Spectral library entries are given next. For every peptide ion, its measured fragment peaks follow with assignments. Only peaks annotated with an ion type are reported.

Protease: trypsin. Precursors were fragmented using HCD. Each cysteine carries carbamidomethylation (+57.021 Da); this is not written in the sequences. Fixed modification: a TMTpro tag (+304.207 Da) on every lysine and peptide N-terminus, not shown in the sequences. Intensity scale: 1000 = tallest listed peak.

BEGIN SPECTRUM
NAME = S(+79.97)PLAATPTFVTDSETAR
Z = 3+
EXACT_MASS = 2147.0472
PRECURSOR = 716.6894
m/e | rel. int. | label
120.0799 | 195 | imm F
145.0962 | 48 | internal-AT-CO
171.1116 | 185 | internal-TP-CO
173.0909 | 104 | internal-AT
175.1177 | 123 | y1
181.0958 | 240 | internal-TP-H2O
199.1063 | 249 | internal-TP
226.1170 | 61 | internal-AAT-H2O
244.1273 | 60 | internal-AAT
282.1432 | 68 | y5^2
305.2125 | 51 | whole tag
328.1634 | 173 | internal-PTF-H2O
330.1770 | 47 | y3-NH3
346.1735 | 128 | internal-PTF
347.2013 | 131 | y3
445.2418 | 60 | internal-PTFV
471.2858 | 105 | b2-H3PO4
472.2097 | 126 | b1
476.2435 | 66 | y4
563.2751 | 518 | y5
584.3694 | 208 | b3-H3PO4
612.2959 | 92 | y11^2
654.3513 | 111 | a3
655.4058 | 309 | b4-H3PO4
678.3014 | 297 | y6
682.3457 | 420 | b3
726.4427 | 267 | b5-H3PO4
753.3824 | 434 | b4
779.3483 | 1000 | y7
824.4189 | 250 | b5
827.4897 | 199 | b6-H3PO4
878.4161 | 577 | y8
907.4551 | 360 | b6-H2O
925.4661 | 67 | b6
1025.4833 | 506 | y9
1126.5291 | 301 | y10
1127.5334 | 340 | y10 13C
1205.5701 | 144 | y11-H2O
1206.5728 | 155 | y11-H2O 13C
1223.5822 | 828 | y11
1224.5846 | 978 | y11 13C
END SPECTRUM
Match confidence: 0.99